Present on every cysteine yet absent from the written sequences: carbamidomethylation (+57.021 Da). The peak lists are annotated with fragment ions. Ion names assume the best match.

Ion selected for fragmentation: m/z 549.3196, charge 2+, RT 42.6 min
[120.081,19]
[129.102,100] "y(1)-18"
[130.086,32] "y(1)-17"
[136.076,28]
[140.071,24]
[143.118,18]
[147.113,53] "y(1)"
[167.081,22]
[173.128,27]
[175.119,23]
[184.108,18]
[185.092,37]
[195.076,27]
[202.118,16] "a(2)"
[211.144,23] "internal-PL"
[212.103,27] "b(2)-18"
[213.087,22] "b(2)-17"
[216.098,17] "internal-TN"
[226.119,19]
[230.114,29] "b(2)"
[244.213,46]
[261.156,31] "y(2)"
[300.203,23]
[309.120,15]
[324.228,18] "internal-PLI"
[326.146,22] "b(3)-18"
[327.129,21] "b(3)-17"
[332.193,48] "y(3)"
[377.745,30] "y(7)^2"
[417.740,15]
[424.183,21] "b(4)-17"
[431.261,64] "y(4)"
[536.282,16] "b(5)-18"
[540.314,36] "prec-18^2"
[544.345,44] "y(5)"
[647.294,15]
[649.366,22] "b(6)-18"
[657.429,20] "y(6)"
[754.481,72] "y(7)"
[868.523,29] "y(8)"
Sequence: QTNPLIVANK (99%)
Mods: none | Chemical formula: C48H84N14O15 | Theoretical neutral mass: 1096.6241 Da | Bonds covered: 8 of 9 | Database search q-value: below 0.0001

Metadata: Sample organism: Entamoeba histolytica HM-1:IMSS. Experimental condition: strain: HM-1:IMSS; material: trophozoites; genotype: HA-EhRacM overexpression; treatment: DSP crosslinking; medium: BIS medium; extract: anti-HA co-immunoprecipitation eluate. Cleaved with trypsin. Recorded on Orbitrap Fusion Lumos.